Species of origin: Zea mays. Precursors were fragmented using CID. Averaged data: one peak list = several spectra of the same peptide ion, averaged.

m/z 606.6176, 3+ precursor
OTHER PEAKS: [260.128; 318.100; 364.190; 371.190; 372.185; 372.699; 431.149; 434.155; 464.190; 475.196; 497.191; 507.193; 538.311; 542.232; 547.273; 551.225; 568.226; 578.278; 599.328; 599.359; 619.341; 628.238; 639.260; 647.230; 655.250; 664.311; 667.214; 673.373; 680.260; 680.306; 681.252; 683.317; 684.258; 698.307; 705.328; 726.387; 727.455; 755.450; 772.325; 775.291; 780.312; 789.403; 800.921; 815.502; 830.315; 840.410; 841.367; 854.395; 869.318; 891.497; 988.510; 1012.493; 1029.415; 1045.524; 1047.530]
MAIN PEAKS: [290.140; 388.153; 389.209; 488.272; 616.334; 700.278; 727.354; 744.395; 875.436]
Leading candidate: MMSFFEGLMQQVVDR
P(correct): 99%
Calculated mass: 1816.8310 Da
Explained intensity: 45%
Order not fixed by the main ion series: M1-F4, F5-E6, D14-R15
Fragment annotation:
m/z 290.140: y_2
m/z 389.209: y_3
m/z 488.272: y_4
m/z 616.334: y_5
m/z 744.395: y_6
m/z 372.699: y_6 2+
m/z 875.436: y_7
m/z 988.510: y_8
m/z 1045.524: y_9
m/z 497.191: b_4
m/z 830.315: b_7
m/z 371.190: y_3-H2O
m/z 372.185: y_3-NH3
m/z 599.328: y_5-NH3
m/z 726.387: y_6-H2O
m/z 727.354: y_6-NH3
m/z 364.190: y_6-NH3 2+